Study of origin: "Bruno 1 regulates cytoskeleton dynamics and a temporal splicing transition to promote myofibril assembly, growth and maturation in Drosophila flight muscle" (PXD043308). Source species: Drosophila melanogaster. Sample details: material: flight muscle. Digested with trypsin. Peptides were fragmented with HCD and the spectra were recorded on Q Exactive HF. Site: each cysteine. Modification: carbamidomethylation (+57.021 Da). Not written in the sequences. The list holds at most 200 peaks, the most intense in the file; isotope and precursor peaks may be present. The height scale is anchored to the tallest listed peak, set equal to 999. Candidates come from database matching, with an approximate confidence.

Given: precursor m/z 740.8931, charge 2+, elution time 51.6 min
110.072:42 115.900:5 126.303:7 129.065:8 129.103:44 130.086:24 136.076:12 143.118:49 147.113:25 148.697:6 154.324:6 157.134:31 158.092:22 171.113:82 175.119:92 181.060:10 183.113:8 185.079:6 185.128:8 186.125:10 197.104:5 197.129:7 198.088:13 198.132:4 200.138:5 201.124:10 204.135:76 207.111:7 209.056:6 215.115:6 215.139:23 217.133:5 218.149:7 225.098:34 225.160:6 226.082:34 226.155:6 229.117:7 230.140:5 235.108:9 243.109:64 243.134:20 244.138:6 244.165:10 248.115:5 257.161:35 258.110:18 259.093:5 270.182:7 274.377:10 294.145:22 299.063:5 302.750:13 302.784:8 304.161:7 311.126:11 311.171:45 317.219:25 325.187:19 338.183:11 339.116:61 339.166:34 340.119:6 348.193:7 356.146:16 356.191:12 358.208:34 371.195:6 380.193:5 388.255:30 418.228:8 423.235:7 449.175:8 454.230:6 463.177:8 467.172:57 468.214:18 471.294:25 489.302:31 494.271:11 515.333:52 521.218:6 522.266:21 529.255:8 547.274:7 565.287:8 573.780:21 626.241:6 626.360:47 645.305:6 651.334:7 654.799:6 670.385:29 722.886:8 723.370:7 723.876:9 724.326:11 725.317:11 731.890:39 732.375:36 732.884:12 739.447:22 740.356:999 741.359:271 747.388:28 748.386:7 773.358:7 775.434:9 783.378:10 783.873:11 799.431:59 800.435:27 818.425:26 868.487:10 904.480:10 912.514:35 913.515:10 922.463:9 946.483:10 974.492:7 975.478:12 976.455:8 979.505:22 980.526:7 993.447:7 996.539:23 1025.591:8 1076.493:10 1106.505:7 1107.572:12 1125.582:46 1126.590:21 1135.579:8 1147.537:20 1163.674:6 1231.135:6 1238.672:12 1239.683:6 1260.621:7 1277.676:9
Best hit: QNIEQEIHTAIGK (confidence 0.99)
Modifications: none; Formula: C63H105N19O22; Calculated mass: 1479.7682 Da; Precursor mass error: +2.4 ppm; Backbone bonds with an ion: 10 of 12; Protein: GH07821p (mRpS22, Q9VAY9); Location: 321-333; Taxon: Drosophila melanogaster; Neutral mass: 1479.772 Da
Fragment ions: y2 at 204.135, b2 at 243.109, y6 at 626.360, y10 at 1125.582, y1-H2O at 129.103, immonium H at 110.072, prec-H2O++ at 731.890, prec-NH3++ at 732.375, b2-H2O at 225.098, b2-NH3 at 226.082, b3-NH3 at 339.166, y5 at 489.302, y4 at 388.255, y1 at 147.113, y3 at 317.219, y5-H2O at 471.294, y1-NH3 at 130.086, y9 at 996.539, b10-H2O++ at 573.780, y10 isotope at 1126.590, b10-NH3 at 1147.537, b4-NH3 at 468.214, y10-H2O at 1107.572, y11 at 1238.672, b3 at 356.191, b3-H2O at 338.183, b6-NH3 at 725.317, b6-H2O at 724.326, y2-H2O at 186.125, y8 at 868.487, b9-NH3 at 1076.493, b11-NH3 at 1260.621, IHTA internal at 423.235, a2 at 215.115, y11 isotope at 1239.683, EIH internal at 380.193